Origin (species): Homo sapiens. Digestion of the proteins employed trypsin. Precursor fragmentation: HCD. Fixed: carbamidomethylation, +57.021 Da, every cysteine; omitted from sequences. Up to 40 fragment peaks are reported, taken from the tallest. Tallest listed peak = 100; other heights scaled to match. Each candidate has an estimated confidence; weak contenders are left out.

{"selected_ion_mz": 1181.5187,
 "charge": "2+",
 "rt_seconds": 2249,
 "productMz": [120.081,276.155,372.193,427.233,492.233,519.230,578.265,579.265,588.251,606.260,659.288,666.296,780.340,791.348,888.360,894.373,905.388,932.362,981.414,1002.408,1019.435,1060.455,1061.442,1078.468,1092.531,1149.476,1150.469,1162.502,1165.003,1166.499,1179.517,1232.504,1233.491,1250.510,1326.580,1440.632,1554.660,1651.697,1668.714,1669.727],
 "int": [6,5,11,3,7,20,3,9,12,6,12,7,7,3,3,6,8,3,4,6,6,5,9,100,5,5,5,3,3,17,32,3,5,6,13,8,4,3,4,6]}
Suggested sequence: QLFM[+15.9949]SANNNFTPSNNSSSEEK (confidence 0.99)
Modified residues: oxidation on M4; Molecular formula: C97H148N28O39S; Monoisotopic mass: 2361.0179 Da; Species: Homo sapiens; Residues the ladder does not order: Q1-A6, S18-E19, E20-K21
Interpreted peaks:
120.081 → Imm-F
276.155 → y2+
372.193 → b3-NH3+
492.233 → y4+
519.230 → b4-NH3+
579.265 → y5+
606.260 → b5-NH3+
666.296 → y6+
780.340 → y7+
791.348 → b7-NH3+
894.373 → y8+
905.388 → b8-NH3+
981.414 → y9+
1019.435 → b9-NH3+
1060.455 → y10-H2O+
1061.442 → y10-NH3+
1078.468 → y10+
1162.502 → y11-NH3+
1166.499 → b10-NH3+
1179.517 → y11+
1326.580 → y12+
1440.632 → y13+
1554.660 → y14+
1651.697 → y15-NH3+
1668.714 → y15+
1669.727 → y15+ iso1